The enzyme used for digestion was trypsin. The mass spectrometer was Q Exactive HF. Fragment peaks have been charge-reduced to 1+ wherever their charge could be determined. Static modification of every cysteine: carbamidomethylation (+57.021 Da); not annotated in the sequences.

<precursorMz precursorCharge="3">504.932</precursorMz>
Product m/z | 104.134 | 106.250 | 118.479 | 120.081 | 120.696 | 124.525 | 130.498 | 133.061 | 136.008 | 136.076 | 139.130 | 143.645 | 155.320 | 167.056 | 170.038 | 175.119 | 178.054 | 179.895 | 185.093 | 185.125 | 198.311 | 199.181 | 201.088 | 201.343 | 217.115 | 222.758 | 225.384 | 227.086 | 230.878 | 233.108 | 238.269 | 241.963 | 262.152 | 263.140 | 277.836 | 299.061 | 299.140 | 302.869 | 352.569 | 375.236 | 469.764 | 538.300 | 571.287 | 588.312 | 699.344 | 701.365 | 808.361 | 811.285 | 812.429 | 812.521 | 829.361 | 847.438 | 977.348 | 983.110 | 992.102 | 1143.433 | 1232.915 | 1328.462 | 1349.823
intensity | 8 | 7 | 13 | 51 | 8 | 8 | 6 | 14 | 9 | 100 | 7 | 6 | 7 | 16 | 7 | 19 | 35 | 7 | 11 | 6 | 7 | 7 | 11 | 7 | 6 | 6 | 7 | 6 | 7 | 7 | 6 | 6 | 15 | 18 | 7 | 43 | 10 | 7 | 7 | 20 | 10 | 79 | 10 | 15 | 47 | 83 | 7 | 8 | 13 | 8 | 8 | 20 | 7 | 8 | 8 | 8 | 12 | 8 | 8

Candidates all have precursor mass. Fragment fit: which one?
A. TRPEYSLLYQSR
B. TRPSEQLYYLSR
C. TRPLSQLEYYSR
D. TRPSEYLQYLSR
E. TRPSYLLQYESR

B

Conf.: 0.99
Labelled peaks:
136.076	imm(Y)
701.365	y5
538.300	y4
699.344	b6
375.236	y3
175.119	y1
262.152	y2
812.429	b7
185.093	internal PS
571.287	b5